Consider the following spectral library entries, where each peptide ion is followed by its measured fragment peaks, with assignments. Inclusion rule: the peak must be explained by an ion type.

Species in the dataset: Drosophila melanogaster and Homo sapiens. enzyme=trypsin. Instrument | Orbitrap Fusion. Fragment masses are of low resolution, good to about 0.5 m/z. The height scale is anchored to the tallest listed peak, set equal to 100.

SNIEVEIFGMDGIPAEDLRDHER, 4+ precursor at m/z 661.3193
120.05	44	imm. F
175.10	16	y1
185.14	10	b2-NH3
413.32	24	y6 2+
427.12	7	b4-NH3
441.14	14	y3
444.12	7	b4
508.37	7	y13 3+
619.41	100	y10 2+
676.00	11	y11 2+
703.23	9	b13 2+
704.43	46	y12 2+
752.89	7	y13-H2O 2+
761.96	30	y13 2+
856.00	33	y15 2+
929.49	14	y16 2+
Confidence in the match: secure, 99%

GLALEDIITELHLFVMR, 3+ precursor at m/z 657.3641
171.07	100	b2
175.08	12	y1
242.08	87	b3
306.09	8	y2
355.14	9	b4
401.74	13	y6 2+
405.16	13	y3
458.32	14	y7 2+
522.67	7	y8 2+
552.22	33	y4
553.21	9	y4 iso1
573.16	38	y9 2+
629.85	56	y10 2+
651.42	7	p-H2O 3+
665.24	40	y5
666.23	10	y5 iso1
686.39	30	y11 2+
743.85	52	y12 2+
802.28	60	y6
803.25	23	y6 iso1
808.42	72	y13 2+
865.00	38	y14 2+
900.47	30	y15 2+
915.35	43	y7
916.34	14	y7 iso1
1044.38	31	y8
1045.34	15	y8 iso1
1145.45	82	y9
1146.42	37	y9 iso1
1258.54	25	y10
1259.49	10	y10 iso1
Confidence in the match: secure, 99%

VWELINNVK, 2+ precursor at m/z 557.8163
129.10	73	y1-H2O
147.06	50	y1
159.10	100	imm. W
228.10	22	y2-H2O
229.06	26	y2-NH3
258.14	61	a2
286.10	52	b2
360.05	20	y3
397.09	16	b3-H2O
415.18	20	b3 or y7 2+
474.13	29	y4
587.25	36	y5
588.26	17	y5 iso1
700.40	43	y6
701.37	21	y6 iso1
811.43	19	y7-H2O
829.36	70	y7
1015.53	16	y8
Confidence in the match: secure, 99%